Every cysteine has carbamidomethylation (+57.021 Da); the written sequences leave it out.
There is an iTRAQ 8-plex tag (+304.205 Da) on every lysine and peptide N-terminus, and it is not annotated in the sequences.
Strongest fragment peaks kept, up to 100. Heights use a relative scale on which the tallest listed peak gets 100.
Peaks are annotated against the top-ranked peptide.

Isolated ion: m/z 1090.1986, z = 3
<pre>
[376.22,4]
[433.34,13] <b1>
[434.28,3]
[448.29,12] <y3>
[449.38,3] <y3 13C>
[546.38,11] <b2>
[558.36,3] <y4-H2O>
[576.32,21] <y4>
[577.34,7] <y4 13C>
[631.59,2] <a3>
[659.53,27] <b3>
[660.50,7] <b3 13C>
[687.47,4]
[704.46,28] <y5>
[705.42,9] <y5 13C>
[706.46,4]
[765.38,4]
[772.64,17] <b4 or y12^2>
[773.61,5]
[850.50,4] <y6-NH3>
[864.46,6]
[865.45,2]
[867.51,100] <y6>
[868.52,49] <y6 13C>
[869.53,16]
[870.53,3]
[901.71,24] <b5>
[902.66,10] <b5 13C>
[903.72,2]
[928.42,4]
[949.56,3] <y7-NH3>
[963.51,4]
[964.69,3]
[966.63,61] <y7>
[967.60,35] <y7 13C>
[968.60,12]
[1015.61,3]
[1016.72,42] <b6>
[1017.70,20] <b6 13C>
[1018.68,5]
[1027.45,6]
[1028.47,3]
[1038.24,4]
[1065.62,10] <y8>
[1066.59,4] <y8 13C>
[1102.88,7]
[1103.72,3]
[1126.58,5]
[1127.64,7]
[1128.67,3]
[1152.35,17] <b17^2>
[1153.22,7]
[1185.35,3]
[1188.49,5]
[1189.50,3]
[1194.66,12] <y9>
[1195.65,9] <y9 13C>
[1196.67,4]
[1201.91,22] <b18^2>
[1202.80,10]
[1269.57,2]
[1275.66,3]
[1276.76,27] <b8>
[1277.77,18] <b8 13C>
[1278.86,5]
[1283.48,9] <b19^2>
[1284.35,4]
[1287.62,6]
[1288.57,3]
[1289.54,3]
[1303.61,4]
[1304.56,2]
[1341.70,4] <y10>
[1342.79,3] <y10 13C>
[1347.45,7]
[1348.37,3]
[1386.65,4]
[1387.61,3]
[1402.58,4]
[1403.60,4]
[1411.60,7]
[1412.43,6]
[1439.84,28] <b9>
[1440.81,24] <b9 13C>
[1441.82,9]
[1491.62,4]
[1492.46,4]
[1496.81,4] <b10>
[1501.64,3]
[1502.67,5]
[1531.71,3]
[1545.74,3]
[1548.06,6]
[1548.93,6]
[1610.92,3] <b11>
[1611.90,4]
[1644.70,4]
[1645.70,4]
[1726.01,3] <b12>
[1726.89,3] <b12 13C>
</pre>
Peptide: QLIIEDPYYGNDSDFEVVYQQCLR
P(correct): 0.99
Other possibilities: none
Mass error: +1.2 ppm; Precursor neutral mass: 3267.574 Da

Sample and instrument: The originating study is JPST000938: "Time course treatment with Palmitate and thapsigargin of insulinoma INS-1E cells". Taxonomy: Rattus rattus. Experimental condition: material: INS-1E insulinoma cells; strain: INS-1E. Protease for the digest: trypsin. Recorded with CID fragmentation (instrument: LTQ Orbitrap Velos). Fragment tolerance: 0.5 m/z.